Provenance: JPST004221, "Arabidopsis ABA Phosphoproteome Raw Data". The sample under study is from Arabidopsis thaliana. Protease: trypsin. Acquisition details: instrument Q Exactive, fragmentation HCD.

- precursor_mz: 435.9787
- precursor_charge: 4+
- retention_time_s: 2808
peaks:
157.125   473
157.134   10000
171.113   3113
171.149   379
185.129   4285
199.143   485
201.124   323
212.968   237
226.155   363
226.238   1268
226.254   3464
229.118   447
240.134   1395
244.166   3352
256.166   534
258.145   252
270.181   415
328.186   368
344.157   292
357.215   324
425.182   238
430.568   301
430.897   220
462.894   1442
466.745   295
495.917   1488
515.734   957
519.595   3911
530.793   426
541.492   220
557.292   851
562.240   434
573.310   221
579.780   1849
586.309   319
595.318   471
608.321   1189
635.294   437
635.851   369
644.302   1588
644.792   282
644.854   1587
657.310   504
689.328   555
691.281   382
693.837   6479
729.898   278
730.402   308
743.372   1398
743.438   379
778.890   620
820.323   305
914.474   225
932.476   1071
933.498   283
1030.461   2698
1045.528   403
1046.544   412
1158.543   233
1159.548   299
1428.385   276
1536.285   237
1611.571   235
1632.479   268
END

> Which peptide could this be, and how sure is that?
ALAVVEKPIEEHT[+79.9663]PK, probability 99%

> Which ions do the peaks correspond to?
157.134 a2; 693.837 y11^2+; 185.129 b2; 519.595 y13^3+; 244.166 y2; 171.113 int. AV; 1030.461 y8; 579.780 y9^2+; 644.302 y10^2+; 644.854 y11-H3PO4^2+; 495.917 y12^3+; 462.894 y11^3+; 743.372 y12^2+; 240.134 int. EK-H2O; 932.476 y8-H3PO4; 515.734 y8^2+; 557.292 y14^3+; 778.890 y13^2+; 256.166 b3; 199.143 int. VV; 595.318 y10-H3PO4^2+; 229.118 int. VE; 635.294 y10-H2O^2+; 562.240 y4; 530.793 y9-H3PO4^2+; 270.181 int. AVV; 691.281 y5; 171.149 int. VV-CO; 328.186 int. VVE; 226.155 y2-H2O; 357.215 int. VEK; 201.124 int. VE-CO; 730.402 y13-H3PO4^2+ M+1; 820.323 y6; 466.745 y8-H3PO4^2+; 344.157 y8^3+; 729.898 y13-H3PO4^2+; 258.145 int. EK; 425.182 y3

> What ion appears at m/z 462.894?
m/z 462.894 = y11^3+; the last 11 residues (VEKPIEEHTPK), charge 3+.